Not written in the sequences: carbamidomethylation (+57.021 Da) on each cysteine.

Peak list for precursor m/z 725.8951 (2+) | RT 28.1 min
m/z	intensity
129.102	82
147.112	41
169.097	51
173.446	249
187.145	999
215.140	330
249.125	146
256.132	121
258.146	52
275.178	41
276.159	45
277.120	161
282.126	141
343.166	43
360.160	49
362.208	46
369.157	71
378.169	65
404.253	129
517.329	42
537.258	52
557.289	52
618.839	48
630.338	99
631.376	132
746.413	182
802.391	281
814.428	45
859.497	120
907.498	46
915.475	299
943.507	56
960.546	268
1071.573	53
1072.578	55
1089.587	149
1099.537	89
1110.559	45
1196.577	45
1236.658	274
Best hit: TIFETIDNIKEK
Confidence in the match: very high
Modified residues: none
Monoisotopic mass: 1449.7715 Da
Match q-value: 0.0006
Protein's organism: Fusobacterium nucleatum
Precursor neutral mass: 1449.776 Da
Residues whose order the peaks leave open: T1-I2
Assigned peaks:
129.102  y_1-H2O
147.112  y_1
187.145  a_2
215.140  b_2
249.125  FE-CO internal
258.146  y_2-H2O
276.159  y_2
277.120  FE internal
343.166  IDN internal
360.160  FET-H2O internal
362.208  b_3
378.169  FET internal
404.253  y_3
517.329  y_4
618.839  y_10 2+
631.376  y_5
746.413  y_6
802.391  b_7-H2O
859.497  y_7
943.507  y_8-NH3
960.546  y_8
1071.573  y_9-H2O
1072.578  y_9-NH3
1089.587  y_9
1236.658  y_10

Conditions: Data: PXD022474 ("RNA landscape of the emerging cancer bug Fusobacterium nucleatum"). This one is from Fusobacterium nucleatum subsp. nucleatum ATCC 23726. Sample conditions: strain: ATCC 23726. Protease used: trypsin. The spectra come from Orbitrap Fusion, and fragmentation was by HCD.